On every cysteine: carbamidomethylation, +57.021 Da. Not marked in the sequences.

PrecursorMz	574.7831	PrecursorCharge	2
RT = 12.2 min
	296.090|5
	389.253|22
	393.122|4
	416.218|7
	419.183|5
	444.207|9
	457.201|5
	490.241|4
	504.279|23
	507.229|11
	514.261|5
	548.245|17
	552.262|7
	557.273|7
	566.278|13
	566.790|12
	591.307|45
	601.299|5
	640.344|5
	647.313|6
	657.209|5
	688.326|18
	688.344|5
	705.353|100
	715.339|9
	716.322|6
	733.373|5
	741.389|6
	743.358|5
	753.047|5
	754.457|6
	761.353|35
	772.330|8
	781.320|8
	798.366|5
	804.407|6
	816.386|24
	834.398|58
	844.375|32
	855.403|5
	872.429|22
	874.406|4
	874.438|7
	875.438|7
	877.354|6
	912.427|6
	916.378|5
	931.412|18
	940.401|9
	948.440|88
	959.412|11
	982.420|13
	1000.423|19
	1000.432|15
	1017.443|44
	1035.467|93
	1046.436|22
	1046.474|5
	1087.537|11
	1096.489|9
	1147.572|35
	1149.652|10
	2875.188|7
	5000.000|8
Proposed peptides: {"LSNENSDLTR": "firm, 99%"}
Modifications: none; Mass error: +4.1 ppm; Explained intensity: 53%; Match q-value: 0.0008; Residues the ladder does not order: L8-R10
Assigned peaks: {"y3": 389.253, "b4": 444.207, "y4": 504.279, "precursor-NH3++": 566.278, "y5": 591.307, "y6-NH3": 688.326, "y6": 705.353, "y7-H2O": 816.386, "y7": 834.398, "y8-NH3": 931.412, "y8": 948.440, "y9-H2O": 1017.443, "y9": 1035.467}

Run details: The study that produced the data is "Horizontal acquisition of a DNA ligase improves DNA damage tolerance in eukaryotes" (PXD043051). Biological source: Adineta vaga. Experimental condition: material: whole animal soluble protein extract. Proteolytic enzyme: trypsin. Instrument of acquisition: timsTOF Pro.